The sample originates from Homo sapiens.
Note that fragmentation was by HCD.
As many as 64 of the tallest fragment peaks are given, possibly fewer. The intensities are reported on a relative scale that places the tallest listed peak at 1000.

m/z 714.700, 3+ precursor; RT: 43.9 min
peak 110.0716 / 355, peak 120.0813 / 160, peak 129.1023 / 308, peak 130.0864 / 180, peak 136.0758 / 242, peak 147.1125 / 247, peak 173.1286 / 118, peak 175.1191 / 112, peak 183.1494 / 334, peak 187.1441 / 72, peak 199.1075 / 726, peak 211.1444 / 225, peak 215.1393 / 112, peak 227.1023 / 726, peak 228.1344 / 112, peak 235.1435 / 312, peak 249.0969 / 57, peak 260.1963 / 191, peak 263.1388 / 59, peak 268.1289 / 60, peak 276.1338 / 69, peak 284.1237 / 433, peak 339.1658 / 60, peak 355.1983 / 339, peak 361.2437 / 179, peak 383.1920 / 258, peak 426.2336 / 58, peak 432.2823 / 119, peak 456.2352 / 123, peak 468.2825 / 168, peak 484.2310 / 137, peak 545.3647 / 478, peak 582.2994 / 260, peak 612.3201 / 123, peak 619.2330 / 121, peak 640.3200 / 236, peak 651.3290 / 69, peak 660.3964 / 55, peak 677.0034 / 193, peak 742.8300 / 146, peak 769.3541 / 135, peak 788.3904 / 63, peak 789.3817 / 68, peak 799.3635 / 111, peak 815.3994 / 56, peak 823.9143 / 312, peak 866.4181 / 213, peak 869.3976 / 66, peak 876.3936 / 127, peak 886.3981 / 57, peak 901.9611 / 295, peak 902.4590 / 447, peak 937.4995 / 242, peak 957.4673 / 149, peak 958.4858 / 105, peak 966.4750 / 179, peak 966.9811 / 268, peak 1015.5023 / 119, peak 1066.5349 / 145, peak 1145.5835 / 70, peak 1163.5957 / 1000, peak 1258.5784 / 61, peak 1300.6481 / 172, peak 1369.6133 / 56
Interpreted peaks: 110.0716 is immonium H; 120.0813 is immonium F; 129.1023 is y1-H2O; 130.0864 is y1-NH3; 136.0758 is immonium Y; 147.1125 is y1; 183.1494 is a2; 187.1441 is TL-CO internal; 199.1075 is PE-CO internal; 211.1444 is b2; 215.1393 is TL internal; 227.1023 is PE internal; 228.1344 is GVA internal; 260.1963 is y2; 276.1338 is FQ internal; 284.1237 is PEG internal; 361.2437 is y3; 383.1920 is PEGV internal; 432.2823 is y4; 484.2310 is AFQH internal; 545.3647 is y5; 582.2994 is y10²⁺; 619.2330 is PENYD internal; 660.3964 is y6; 677.0034 is y18³⁺; 788.3904 is y13²⁺; 799.3635 is b14²⁺; 815.3994 is y14-NH3²⁺; 823.9143 is y14²⁺; 901.9611 is y16²⁺; 902.4590 is y16²⁺ M+1; 937.4995 is y8; 957.4673 is y17-H2O²⁺; 966.4750 is y17²⁺; 966.9811 is y17²⁺ M+1; 1066.5349 is y9; 1145.5835 is y10-H2O; 1163.5957 is y10; 1300.6481 is y11
Candidates:
#1 LPEGVAFQHPENYDLATLK	high
Mods: none; Molecular formula: C98H148N24O30; Calculated monoisotopic mass: 2141.0793 Da; Share of listed intensity explained: 76%; Bond coverage: 15 of 18; Observed mass: 2141.078 Da